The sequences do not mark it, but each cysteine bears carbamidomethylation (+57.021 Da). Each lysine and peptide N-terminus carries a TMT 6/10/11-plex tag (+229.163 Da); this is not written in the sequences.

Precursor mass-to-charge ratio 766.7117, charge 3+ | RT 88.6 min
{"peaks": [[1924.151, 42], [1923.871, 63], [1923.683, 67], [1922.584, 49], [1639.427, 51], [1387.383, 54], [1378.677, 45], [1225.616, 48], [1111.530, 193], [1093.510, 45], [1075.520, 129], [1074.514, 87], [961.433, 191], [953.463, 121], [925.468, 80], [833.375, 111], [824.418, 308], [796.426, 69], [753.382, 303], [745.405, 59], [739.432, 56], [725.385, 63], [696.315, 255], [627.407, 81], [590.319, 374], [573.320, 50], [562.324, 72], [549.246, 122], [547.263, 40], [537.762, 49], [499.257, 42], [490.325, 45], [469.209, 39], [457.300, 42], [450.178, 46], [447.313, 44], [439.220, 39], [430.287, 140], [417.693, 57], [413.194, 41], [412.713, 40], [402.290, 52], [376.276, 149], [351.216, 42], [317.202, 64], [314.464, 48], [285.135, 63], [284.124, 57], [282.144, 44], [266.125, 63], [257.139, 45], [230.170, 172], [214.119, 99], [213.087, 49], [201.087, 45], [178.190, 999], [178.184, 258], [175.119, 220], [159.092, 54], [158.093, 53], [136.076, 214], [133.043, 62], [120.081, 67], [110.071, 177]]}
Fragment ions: 175.119 (y1); 450.178 (y3); 549.246 (y4); 696.315 (y5); 833.375 (y6); 961.433 (y8); 1074.514 (y9); 537.762 (y9++); 317.202 (b1); 430.287 (b2); 590.319 (b3); 753.382 (b4); 824.418 (b5); 953.463 (b6); 1111.530 (b8); 158.093 (y1-NH3); 402.290 (a2); 562.324 (a3); 725.385 (a4); 796.426 (a5); 925.468 (a6); 201.087 (internal-AE); 257.139 (internal-HF-CO); 266.125 (internal-GAH); 285.135 (internal-HF); 413.194 (internal-GAHF); 110.071 (imm(H)); 120.081 (imm(F)); 133.043 (imm(C(cam))); 136.076 (imm(Y)); 230.170 (whole tag)
Call: SICYAETGLLGAHFVCDR
Match confidence: secure, 99%
Not ruled out: n/a
PTMs: only the fixed ones; Monoisotopic mass: 2297.1136 Da; Mass error: -0.1 ppm; Share of listed intensity explained: 56%; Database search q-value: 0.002; Protein match: Cytochrome b-c1 complex subunit 1, mitochondrial (UQCRC1, P31930); Residues: 345-362; Taxon: Homo sapiens; Precursor neutral mass: 2297.113 Da; Order not shown by the fragments: T7-G8, G11-A12, C16-D17

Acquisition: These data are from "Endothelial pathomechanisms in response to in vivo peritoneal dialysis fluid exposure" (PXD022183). The sample comes from Homo sapiens. The proteins had been digested by trypsin. Note that the data were acquired on Q Exactive with HCD fragmentation.